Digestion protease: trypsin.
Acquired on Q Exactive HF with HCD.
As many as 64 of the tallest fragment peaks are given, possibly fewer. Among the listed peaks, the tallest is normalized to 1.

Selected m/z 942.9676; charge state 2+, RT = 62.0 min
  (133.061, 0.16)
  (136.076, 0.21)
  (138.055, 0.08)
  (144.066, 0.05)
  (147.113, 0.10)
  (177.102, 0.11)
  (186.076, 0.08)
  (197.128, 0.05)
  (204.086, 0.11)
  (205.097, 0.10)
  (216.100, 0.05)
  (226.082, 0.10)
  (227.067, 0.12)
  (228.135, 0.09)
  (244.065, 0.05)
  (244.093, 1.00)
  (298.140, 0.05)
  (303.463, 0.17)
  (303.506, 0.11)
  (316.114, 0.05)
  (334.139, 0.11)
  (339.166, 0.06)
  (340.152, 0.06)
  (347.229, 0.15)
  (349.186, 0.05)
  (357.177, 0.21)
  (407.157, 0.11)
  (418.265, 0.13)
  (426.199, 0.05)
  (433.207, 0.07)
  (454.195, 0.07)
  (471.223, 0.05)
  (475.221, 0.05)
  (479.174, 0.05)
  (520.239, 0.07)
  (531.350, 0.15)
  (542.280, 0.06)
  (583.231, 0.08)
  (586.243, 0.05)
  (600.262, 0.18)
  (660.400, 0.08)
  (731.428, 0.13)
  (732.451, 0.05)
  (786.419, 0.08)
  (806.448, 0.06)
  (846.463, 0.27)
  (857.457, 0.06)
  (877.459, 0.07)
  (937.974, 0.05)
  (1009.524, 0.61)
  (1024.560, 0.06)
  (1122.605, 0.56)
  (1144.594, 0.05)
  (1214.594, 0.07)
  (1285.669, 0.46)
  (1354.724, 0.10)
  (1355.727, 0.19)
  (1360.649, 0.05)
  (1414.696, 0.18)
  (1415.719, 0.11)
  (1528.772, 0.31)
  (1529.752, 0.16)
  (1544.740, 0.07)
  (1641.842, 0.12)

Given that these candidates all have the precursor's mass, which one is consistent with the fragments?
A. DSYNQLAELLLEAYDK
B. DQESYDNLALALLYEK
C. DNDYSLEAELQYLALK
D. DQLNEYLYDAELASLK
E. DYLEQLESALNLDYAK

It is D, DQLNEYLYDAELASLK. Count the b and y ions that match: 1 for A, 3 for B, 1 for C, 17 for D and 1 for E.

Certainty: 99%
Peak labels:
imm Y	136.076
y1	147.113
a2	216.100
b2-H2O	226.082
b2-NH3	227.067
int LN	228.135
b2	244.093
int DAE	316.114
b3-H2O	339.166
b3-NH3	340.152
y3	347.229
b3	357.177
int NEY	407.157
y4	418.265
b4-NH3	454.195
b4	471.223
int YDAE	479.174
int LNEY	520.239
y5	531.350
b5-NH3	583.231
b5	600.262
y6	660.400
y7	731.428
y8	846.463
y9	1009.524
y10	1122.605
y11	1285.669
y12	1414.696
y13	1528.772
y14	1641.842